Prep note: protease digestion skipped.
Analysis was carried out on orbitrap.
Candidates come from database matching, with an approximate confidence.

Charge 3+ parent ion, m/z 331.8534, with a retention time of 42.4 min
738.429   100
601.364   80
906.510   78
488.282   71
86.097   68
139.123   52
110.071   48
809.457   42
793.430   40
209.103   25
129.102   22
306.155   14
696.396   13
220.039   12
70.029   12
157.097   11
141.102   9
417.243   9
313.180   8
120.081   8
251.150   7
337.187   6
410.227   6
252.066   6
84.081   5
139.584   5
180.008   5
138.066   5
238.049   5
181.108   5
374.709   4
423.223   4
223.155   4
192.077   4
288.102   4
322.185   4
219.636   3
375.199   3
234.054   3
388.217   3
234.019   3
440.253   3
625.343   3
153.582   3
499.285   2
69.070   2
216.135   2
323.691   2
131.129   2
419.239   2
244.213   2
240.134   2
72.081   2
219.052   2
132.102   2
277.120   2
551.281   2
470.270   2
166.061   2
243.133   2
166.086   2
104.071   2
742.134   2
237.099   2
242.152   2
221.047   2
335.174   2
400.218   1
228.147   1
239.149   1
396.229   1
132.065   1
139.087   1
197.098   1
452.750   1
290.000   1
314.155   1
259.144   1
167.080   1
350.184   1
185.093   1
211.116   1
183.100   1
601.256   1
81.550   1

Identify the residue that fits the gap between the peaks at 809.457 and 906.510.
A residue mass of 97.053, that of proline (P), matches the observed gap of 97.053.

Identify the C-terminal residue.
L/I, that is, leucine or isoleucine.

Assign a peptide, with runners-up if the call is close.
SPAHLAREL, 0.99

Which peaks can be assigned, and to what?
imm L/I (86.097) | imm H (110.071) | y1 (132.102) | a2 (157.097) | b2-H2O (167.080) | int(AH-CO) (181.108) | b2 (185.093) | b4 2+ (197.098) | int(AH) (209.103) | int(HL-CO) (223.155) | int(AR) (228.147) | y2-H2O (243.133) | int(HL) (251.150) | int(PAH) (306.155) | int(AHL) (322.185) | y7-H2O 2+ (396.229) | y3-NH3 (400.218) | y3 (417.243) | int(PAHL) (419.239) | b8-NH3 2+ (423.223) | y4-H2O (470.270) | y4 (488.282) | y5 (601.364) | y6 (738.429) | y7 (809.457) | y8 (906.510)

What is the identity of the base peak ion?
The peak at m/z 738.429 is the ion y6, which here means the last 6 residues (HLAREL), charge 1+.